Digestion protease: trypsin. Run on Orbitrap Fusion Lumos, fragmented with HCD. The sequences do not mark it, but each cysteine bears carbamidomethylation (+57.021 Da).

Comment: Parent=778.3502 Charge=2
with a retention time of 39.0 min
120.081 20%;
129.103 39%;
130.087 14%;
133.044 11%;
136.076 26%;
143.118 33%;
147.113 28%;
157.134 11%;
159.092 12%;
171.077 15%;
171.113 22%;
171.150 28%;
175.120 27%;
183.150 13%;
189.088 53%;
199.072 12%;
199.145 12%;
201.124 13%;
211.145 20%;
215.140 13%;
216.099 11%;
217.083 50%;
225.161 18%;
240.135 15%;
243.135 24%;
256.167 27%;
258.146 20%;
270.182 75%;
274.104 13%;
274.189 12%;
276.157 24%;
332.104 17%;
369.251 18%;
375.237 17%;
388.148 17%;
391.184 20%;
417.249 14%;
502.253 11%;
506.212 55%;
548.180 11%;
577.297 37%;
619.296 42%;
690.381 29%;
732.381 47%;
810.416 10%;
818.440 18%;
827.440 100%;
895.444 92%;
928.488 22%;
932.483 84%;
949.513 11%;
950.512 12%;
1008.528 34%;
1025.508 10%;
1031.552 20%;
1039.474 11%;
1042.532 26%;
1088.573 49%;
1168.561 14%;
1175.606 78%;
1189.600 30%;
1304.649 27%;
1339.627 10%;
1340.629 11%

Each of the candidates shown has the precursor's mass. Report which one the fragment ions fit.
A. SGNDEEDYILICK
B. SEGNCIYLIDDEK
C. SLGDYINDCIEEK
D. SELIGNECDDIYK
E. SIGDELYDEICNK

Chosen: B (SEGNCIYLIDDEK).

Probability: 0.99
Ions assigned: 129.103 = y1-H2O, 130.087 = y1-NH3, 133.044 = Imm-C(cam), 136.076 = Imm-Y, 147.113 = y1, 189.088 = a2, 199.072 = b2-H2O, 217.083 = b2, 258.146 = y2-H2O, 274.104 = b3, 276.157 = y2, 332.104 = internal-GNC, 388.148 = b4, 391.184 = y3, 506.212 = y4, 548.180 = b5, 619.296 = y5, 732.381 = y6, 895.444 = y7, 1008.528 = y8, 1168.561 = y9, 1339.627 = y11, 1340.629 = y11 iso1